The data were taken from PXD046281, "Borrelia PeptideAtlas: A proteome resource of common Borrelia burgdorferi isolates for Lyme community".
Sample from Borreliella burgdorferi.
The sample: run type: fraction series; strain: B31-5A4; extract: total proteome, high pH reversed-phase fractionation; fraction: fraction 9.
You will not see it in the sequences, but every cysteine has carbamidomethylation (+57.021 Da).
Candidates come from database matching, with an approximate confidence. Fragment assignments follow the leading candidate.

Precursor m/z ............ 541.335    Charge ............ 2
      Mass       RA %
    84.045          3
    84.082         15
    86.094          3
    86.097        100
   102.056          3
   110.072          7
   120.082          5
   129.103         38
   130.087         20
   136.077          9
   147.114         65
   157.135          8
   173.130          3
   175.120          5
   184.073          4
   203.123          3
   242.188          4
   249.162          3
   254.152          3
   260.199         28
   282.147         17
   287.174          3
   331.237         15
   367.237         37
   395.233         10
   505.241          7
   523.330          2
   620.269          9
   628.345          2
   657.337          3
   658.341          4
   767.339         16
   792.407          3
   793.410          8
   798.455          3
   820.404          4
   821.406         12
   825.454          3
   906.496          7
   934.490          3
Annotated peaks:
147.114: y1+
260.199: y2+
282.147: b2+
395.233: b3+
129.103: y1-H2O+
130.087: y1-NH3+
242.188: y2-H2O+
254.152: a2+
367.237: a3+
84.082: imm(K-NH3)
86.097: imm(L/I)
What it could be: {"[Acetyl]-E[Glu->pyro-Glu]KLN[Deamidated]AKILK": 0.95}
Formula: C50H88N12O14 | Bonds covered: 4 of 8 | Observed mass: 1080.655 Da | Order not fixed by the main ion series: E1-K2, N4-I7